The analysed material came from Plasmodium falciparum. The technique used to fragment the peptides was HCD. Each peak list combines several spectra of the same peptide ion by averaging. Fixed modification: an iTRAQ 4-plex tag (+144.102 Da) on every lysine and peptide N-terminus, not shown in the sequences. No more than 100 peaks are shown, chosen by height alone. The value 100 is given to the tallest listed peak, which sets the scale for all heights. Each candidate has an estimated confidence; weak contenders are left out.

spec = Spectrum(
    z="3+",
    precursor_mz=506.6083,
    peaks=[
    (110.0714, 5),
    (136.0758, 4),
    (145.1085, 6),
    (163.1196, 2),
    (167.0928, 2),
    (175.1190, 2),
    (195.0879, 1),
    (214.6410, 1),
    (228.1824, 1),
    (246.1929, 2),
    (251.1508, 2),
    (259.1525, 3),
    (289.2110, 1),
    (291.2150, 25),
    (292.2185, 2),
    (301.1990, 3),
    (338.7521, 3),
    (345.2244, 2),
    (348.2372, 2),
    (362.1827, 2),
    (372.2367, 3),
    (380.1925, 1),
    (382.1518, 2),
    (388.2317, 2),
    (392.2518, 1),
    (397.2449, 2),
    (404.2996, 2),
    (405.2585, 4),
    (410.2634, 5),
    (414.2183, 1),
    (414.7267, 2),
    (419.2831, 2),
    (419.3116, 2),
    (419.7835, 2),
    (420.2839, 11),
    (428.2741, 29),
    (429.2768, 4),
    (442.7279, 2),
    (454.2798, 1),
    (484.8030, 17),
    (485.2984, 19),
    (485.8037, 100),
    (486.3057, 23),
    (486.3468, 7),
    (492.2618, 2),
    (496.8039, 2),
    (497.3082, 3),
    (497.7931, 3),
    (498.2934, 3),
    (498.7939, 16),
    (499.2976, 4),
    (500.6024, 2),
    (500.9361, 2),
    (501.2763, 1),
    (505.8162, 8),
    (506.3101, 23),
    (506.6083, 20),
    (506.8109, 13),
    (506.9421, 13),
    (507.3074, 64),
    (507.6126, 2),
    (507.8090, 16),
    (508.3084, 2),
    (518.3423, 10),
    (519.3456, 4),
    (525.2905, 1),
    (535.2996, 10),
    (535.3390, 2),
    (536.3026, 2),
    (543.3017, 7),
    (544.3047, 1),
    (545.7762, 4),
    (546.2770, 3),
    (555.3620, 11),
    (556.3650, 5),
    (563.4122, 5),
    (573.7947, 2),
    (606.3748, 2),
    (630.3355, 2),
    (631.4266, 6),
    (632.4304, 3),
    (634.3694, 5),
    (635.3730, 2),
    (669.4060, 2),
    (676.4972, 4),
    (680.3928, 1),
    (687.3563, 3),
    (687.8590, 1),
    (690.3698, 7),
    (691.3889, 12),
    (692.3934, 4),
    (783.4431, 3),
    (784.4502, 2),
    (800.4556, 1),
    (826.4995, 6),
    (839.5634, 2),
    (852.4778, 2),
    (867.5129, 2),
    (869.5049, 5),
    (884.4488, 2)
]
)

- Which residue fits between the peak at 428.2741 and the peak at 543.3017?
  Difference 115.0276, in line with aspartate (D) (residue mass 115.0269).

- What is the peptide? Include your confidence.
  #1 NLYVGHFDHK (prob. 99%)

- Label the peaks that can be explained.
  110.0714 [immonium H] | 136.0758 [immonium Y] | 145.1085 [whole tag] | 214.6410 [y2++] | 259.1525 [b1] | 291.2150 [y1] | 292.2185 [y1 isotope] | 372.2367 [b2] | 410.2634 [y2-H2O] | 414.2183 [y5++] | 414.7267 [b6++] | 428.2741 [y2] | 429.2768 [y2 isotope] | 442.7279 [y6++] | 492.2618 [y7++] | 500.6024 [prec-H2O+++] | 500.9361 [prec-H2O+++ isotope] | 501.2763 [prec-H2O+++ 2nd isotope] | 506.6083 [prec+++] | 506.9421 [prec+++ isotope] | 525.2905 [y3-H2O] | 535.2996 [b3] | 536.3026 [b3 isotope] | 543.3017 [y3] | 544.3047 [y3 isotope] | 545.7762 [b8++] | 546.2770 [b8++ isotope] | 573.7947 [y8++] | 606.3748 [a4] | 630.3355 [y9++] | 634.3694 [b4] | 635.3730 [b4 isotope] | 690.3698 [y4] | 691.3889 [b5] | 692.3934 [b5 isotope] | 884.4488 [y6]

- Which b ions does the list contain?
  b1, b2, b3, b4, b5, b6 and b8.